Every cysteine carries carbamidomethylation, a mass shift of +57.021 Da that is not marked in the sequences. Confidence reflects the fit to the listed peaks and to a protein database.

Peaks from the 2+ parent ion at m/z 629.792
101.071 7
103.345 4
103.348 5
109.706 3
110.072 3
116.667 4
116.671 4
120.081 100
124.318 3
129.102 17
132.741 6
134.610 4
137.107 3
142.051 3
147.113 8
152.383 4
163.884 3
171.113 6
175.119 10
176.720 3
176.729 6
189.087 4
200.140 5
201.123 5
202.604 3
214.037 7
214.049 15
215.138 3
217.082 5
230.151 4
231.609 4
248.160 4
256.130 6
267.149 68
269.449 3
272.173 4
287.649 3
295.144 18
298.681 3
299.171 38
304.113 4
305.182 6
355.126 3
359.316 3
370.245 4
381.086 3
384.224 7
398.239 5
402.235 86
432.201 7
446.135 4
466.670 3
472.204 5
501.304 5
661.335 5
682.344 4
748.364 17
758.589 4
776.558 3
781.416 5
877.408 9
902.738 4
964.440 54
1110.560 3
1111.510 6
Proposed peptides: {"FFSESCVPGTK": "99%"}
Modified residues: only the fixed ones; Matched intensity: 65%; Bond coverage: 10 of 10; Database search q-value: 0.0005; Protein: Melanotransferrin (Mfi2, A0A2B4SDN2); Position in protein: 176-186; Organism: Stylophora pistillata; Precursor neutral mass: 1257.569 Da; Residues whose order the peaks leave open: none
Peak assignments: 147.113 (y1); 248.160 (y2); 305.182 (y3); 402.235 (y4); 501.304 (y5); 661.335 (y6); 748.364 (y7); 877.408 (y8); 964.440 (y9); 1111.510 (y10); 295.144 (b2); 129.102 (y1-H2O); 230.151 (y2-H2O); 384.224 (y4-H2O); 267.149 (a2); 189.087 (internal SE-CO); 217.082 (internal SE); 256.130 (internal PGT); 304.113 (internal SES); 120.081 (imm F)

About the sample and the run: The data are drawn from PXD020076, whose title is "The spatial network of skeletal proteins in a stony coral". Origin (species): Stylophora pistillata. The proteins underwent trypsin digestion. MS used: Q Exactive HF.